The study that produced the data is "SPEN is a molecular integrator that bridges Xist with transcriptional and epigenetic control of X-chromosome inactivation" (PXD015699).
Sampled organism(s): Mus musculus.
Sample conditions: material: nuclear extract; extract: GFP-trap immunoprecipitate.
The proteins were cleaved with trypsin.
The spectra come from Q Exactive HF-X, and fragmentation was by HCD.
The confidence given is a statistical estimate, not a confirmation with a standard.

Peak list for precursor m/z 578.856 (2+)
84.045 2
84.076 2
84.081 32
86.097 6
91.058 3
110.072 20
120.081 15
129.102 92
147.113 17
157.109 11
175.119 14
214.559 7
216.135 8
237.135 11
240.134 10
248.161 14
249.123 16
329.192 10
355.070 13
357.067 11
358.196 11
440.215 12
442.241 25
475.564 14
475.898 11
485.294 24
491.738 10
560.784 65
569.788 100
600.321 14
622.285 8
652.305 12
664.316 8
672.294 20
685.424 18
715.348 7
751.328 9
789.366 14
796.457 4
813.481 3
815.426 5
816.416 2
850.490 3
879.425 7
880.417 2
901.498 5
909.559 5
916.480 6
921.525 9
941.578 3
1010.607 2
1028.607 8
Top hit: KSKQPLQVTK
Reliability: 90%
Competing matches: none found
Calculated monoisotopic mass: 1155.6976 Da; Explained intensity: 28%; Bonds covered: 6 of 9; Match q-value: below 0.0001; From protein: Microspherule protein 1 (Mcrs1, Q99L90); Protein positions: 121-130; Species: Mus musculus; Neutral mass: 1155.697 Da; Residues the ladder does not order: P5-V8
Ions assigned:
84.045 2 Q-NH3 immonium
84.076 2 none
84.081 32 K-NH3 immonium
86.097 6 L/I immonium
91.058 3 none
110.072 20 none
120.081 15 none
129.102 92 y1-H2O
147.113 17 y1
157.109 11 none
175.119 14 none
214.559 7 none
216.135 8 b2
237.135 11 none
240.134 10 none
248.161 14 y2
249.123 16 none
329.192 10 none
355.070 13 none
357.067 11 none
358.196 11 none
440.215 12 none
442.241 25 none
475.564 14 none
475.898 11 none
485.294 24 none
491.738 10 none
560.784 65 none
569.788 100 none
600.321 14 none
622.285 8 none
652.305 12 none
664.316 8 none
672.294 20 none
685.424 18 y6
715.348 7 none
751.328 9 none
789.366 14 none
796.457 4 y7-NH3
813.481 3 y7
815.426 5 none
816.416 2 none
850.490 3 none
879.425 7 none
880.417 2 none
901.498 5 none
909.559 5 b8
916.480 6 none
921.525 9 none
941.578 3 y8
1010.607 2 b9
1028.607 8 y9
Apparently also in the isolation window: RGLDDDRGPR, charge 2, m/z 578.79; its peaks: y1 (175.119); y3 (329.192); b4 (442.241); y4 (485.294); y5 (600.321); b6 (672.294); y6 (715.348)